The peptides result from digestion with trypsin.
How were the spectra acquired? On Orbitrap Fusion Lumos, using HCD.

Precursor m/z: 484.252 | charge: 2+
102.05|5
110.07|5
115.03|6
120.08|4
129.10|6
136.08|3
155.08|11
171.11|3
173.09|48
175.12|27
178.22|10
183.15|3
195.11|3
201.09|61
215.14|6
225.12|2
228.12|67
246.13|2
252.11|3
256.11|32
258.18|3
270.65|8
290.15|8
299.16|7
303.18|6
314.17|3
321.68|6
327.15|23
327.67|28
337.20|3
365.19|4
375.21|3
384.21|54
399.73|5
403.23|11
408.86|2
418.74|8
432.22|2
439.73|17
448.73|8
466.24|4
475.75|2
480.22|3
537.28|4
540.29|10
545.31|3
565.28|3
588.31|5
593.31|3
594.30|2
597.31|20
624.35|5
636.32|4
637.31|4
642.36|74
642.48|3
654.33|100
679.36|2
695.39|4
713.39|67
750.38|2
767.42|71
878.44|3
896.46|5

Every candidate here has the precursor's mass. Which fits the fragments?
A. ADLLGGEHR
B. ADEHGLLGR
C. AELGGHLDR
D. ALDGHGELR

Best fit: C

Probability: 0.99
Explained peaks: 654.33 is y(6)+ | 767.42 is y(7)+ | 201.09 is b(2)+ | 384.21 is y(7)++ | 173.09 is a(2)+ | 327.67 is y(6)++ | 175.12 is y(1)+ | 597.31 is y(5)+ | 439.73 is y(8)-H2O++ | 403.23 is y(3)+ | 540.29 is y(4)+ | 448.73 is y(8)++ | 290.15 is y(2)+ | 270.65 is y(4)++ | 299.16 is y(5)++ | 102.05 is imm E | 110.07 is imm H | 896.46 is y(8)+ | 537.28 is a(6)+ | 637.31 is y(6)-NH3+ | 365.19 is int(LGGH) | 636.32 is y(6)-H2O+ | 314.17 is b(3)+ | 565.28 is b(6)+ | 252.11 is int(GGH) | 171.11 is int(LG) | 375.21 is y(7)-H2O++